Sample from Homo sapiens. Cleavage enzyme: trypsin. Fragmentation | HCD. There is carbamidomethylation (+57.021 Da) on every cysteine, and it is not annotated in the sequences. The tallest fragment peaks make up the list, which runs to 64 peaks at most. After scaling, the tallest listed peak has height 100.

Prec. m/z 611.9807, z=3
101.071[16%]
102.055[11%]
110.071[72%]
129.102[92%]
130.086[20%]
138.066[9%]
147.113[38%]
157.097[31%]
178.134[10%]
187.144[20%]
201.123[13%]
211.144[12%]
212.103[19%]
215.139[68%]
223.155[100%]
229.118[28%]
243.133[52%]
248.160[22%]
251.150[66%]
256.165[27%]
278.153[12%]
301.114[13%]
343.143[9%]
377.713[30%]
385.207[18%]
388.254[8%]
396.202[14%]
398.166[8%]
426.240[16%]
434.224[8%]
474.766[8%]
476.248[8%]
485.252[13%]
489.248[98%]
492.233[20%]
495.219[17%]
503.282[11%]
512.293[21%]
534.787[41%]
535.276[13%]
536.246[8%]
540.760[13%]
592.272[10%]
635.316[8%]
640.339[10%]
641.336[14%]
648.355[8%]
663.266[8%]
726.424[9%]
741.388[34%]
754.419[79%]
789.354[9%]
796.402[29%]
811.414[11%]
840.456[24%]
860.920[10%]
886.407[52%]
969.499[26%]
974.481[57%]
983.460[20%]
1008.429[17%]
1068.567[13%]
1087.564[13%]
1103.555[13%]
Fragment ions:
ion	m/z
y1	147.11
y2	278.15
y4	489.25
y7	789.35
y8	886.41
y9	983.46
y9++	492.23
y10++	540.76
y14++	796.40
y15++	860.92
b2	243.13
b6	754.42
b6++	377.71
b7++	426.24
b8++	474.77
y1-H2O	129.10
y1-NH3	130.09
a2	215.14
a6	726.42
internal NAD	301.11
internal PNM	343.14
internal PNAD	398.17
internal PPNAD	495.22
internal LQRN	512.29
internal PPPNAD	592.27
immonium Q	101.07
immonium E	102.06
Possible peptides:
* IELQRNPPPNADPNMK [0.99]
Calculated mass: 1832.9203 Da
Intensity explained: 49%
Bond coverage: 9 of 15
Protein's organism: Homo sapiens
Precursor neutral mass: 1832.920 Da
Order taken from the database: L3-N6, N10-D12, P13-N14